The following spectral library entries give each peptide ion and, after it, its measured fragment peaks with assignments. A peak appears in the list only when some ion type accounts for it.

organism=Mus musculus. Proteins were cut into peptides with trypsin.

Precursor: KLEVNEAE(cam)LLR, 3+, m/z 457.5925
102.055 20 E immonium
158.093 7 y1-NH3
175.119 42 y1
242.186 5 b2
271.176 6 y2-NH3
288.202 25 y2
343.162 4 int. EVN
353.218 6 b3-H2O
371.231 11 b3
401.287 46 y3
470.295 10 b4
567.314 12 b5-NH3
584.342 14 b5
587.350 56 y4
590.314 100 b10-NH3(2+)
658.388 16 y5
685.389 7 a6
696.354 6 b6-NH3
713.381 15 b6
769.413 4 y6-H2O
784.418 7 b7
787.425 5 y6
Estimated confidence: 90%

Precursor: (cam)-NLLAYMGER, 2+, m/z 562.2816
102.055 7 E immonium
104.053 5 M immonium
136.076 56 Y immonium
144.077 21 a1
157.133 2 int. LA-CO
158.092 4 y1-NH3
172.072 19 b1
175.119 19 y1
185.128 3 int. LA
199.180 11 int. LL-CO
227.175 4 int. LL
235.108 3 int. AY
257.160 69 a2
268.129 11 b2-NH3
285.156 29 b2
344.157 5 y3-NH3
348.192 3 int. LAY
361.182 6 y3
381.214 4 b3-NH3
398.239 5 b3
452.247 3 b4-NH3
475.195 3 y4-NH3
492.224 11 y4
638.259 3 y5-NH3
655.285 24 y5
726.323 65 y6
839.407 100 y7
952.494 5 y8
Estimated confidence: 85%

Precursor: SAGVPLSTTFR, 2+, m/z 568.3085
120.081 5 F immonium
131.081 8 a2
158.092 1 y1-NH3
159.076 11 b2
175.119 4 y1
183.149 6 int. PL-CO
211.143 4 int. PL
216.098 43 b3
287.171 22 a4
298.175 1 int. PLS
302.169 1 int. LST
315.166 7 b4
322.187 1 y2
325.189 1 int. AGVP
402.222 1 y7-H2O(2+)
411.228 11 y7(2+)
524.281 2 y4
611.315 13 y5
724.399 7 y6
804.428 4 y7-NH3
821.450 100 y7
920.521 1 y8
977.538 6 y9
Estimated confidence: 99%